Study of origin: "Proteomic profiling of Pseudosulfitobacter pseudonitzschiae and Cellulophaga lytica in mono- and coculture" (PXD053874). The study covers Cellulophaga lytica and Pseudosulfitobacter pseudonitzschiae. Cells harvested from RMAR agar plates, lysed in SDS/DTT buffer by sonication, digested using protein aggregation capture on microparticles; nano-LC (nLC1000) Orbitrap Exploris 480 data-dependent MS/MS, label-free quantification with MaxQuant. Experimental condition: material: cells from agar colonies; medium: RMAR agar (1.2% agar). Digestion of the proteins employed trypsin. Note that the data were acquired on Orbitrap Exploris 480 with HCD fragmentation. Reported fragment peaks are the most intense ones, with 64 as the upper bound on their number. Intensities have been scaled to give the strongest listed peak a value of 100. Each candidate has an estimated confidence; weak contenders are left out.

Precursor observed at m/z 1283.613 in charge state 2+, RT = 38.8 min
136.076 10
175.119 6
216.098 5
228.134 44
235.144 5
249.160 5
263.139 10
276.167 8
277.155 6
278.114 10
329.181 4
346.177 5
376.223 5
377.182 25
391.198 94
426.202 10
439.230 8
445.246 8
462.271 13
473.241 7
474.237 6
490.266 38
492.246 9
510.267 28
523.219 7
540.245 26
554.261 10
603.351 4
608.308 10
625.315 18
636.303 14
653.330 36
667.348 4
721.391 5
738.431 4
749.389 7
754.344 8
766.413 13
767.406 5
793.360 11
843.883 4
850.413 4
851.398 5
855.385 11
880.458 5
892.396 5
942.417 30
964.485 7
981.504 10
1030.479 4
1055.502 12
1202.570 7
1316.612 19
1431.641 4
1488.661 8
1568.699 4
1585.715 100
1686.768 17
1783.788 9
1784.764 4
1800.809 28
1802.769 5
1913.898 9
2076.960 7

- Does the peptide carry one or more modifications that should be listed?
  No.

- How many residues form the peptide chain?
  A total of 22 residues.

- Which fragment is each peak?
  175.119 = y1+, 276.167 = y2+, 439.230 = y3+, 510.267 = y4+, 754.344 = y6+, 855.385 = y7+, 942.417 = y8+, 1055.502 = y9+, 1202.570 = y10+, 1316.612 = y11+, 1431.641 = y12+, 1488.661 = y13+, 1585.715 = y14+, 793.360 = y14++, 1686.768 = y15+, 843.883 = y15++, 1800.809 = y16+, 1913.898 = y17+, 2076.960 = y18+, 228.134 = b2+, 391.198 = b3+, 490.266 = b4+, 653.330 = b5+, 766.413 = b6+, 880.458 = b7+, 981.504 = b8+, 1568.699 = y14-NH3+, 1783.788 = y16-NH3+, 892.396 = y16-NH3++, 473.241 = b4-NH3+, 636.303 = b5-NH3+, 749.389 = b6-NH3+, 964.485 = b8-NH3+, 462.271 = a4+, 216.098 = internal NT, 235.144 = internal YV-CO, 249.160 = internal YI-CO, 263.139 = internal YV, 277.155 = internal YI, 278.114 = internal NY, 329.181 = internal INT, 376.223 = internal VYI, 377.182 = internal NYV, 426.202 = internal YVY, 492.246 = internal YINT, 540.245 = internal NYVY, 136.076 = imm(Y)

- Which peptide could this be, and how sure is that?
  INYVYINTPGDNFLSTEDAYTR (98%)